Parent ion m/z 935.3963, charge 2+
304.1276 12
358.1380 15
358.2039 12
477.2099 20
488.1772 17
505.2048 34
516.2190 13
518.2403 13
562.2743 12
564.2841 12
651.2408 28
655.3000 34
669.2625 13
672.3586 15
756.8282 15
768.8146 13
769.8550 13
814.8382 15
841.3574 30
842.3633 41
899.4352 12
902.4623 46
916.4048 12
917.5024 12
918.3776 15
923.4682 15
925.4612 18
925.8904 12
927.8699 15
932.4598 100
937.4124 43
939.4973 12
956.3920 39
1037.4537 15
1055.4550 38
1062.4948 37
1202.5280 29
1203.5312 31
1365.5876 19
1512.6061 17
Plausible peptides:
1. ADGNFYFVDADHC[+57.0215]PNK 0.99
Molecular formula: C82H112N22O27S
Theoretical neutral mass: 1868.7788 Da
Mass error: -0.4 ppm
Share of listed intensity explained: 49%
Bond coverage: 10 of 15
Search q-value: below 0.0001
Neutral mass: 1868.778 Da
Order not shown by the fragments: A1-D2, G3-N4, A10-D11, P14-K16
Interpreted peaks:
304.1276 12 ?
358.1380 15 b4
358.2039 12 y3
477.2099 20 a5
488.1772 17 b5-NH3
505.2048 34 b5
516.2190 13 ?
518.2403 13 y4
562.2743 12 ?
564.2841 12 ?
651.2408 28 b6-NH3
655.3000 34 y5
669.2625 13 ?
672.3586 15 ?
756.8282 15 y12++
768.8146 13 ?
769.8550 13 ?
814.8382 15 ?
841.3574 30 y7
842.3633 41 y14++
899.4352 12 ?
902.4623 46 ?
916.4048 12 ?
917.5024 12 ?
918.3776 15 ?
923.4682 15 ?
925.4612 18 ?
925.8904 12 ?
927.8699 15 ?
932.4598 100 ?
937.4124 43 ?
939.4973 12 ?
956.3920 39 y8
1037.4537 15 y9-H2O
1055.4550 38 y9
1062.4948 37 ?
1202.5280 29 y10
1203.5312 31 y10 isotope
1365.5876 19 y11
1512.6061 17 b13

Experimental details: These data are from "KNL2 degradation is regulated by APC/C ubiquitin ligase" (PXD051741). The analysed material came from Arabidopsis thaliana. Conditions of this sample: extract: IgG bead affinity purification, in-gel tryptic digest. Proteolysis: trypsin. Instrument for these spectra: maXis.